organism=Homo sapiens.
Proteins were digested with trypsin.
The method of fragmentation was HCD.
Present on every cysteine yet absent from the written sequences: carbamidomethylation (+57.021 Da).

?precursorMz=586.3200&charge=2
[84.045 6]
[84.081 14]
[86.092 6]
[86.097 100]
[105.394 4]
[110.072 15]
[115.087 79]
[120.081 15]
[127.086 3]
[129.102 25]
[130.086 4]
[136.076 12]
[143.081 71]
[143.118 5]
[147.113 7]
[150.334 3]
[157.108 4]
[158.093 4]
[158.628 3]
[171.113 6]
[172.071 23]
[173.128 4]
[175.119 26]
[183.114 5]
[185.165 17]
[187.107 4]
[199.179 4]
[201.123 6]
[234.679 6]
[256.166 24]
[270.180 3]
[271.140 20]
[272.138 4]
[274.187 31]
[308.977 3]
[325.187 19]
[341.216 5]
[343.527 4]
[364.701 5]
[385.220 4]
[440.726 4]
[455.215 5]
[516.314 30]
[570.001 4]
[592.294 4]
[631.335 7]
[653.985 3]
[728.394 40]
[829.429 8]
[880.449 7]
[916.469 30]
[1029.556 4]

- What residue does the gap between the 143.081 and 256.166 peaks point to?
  Here the gap is 113.085, a match for leucine or isoleucine (L/I) with its residue mass of 113.084.

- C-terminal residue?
  It is arginine (R).

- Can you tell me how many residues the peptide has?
  It contains 10 residues.

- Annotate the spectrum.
  175.119 is y_1 +R; 274.187 is y_2 +V; 516.314 is y_4 +LE; 631.335 is y_5 +D; 728.394 is y_6 +P; 364.701 is y_6^2; 916.469 is y_8 +ST; 1029.556 is y_9 +L; 143.081 is b_1 +(carb)-V; 256.166 is b_2 +L; 157.108 is y_1-H2O; 158.093 is y_1-NH3; 385.220 is y_3-H2O; 325.187 is b_3-H2O; 880.449 is b_8-H2O; 115.087 is a_1; 173.128 is int(LS-CO); 183.114 is int(LS-H2O); 201.123 is int(LS); 455.215 is int(PDLE); 84.045 is Imm-E-H2O; 86.097 is Imm-L/I

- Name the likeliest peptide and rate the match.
  (carb)-VLSTPDLEVR, confident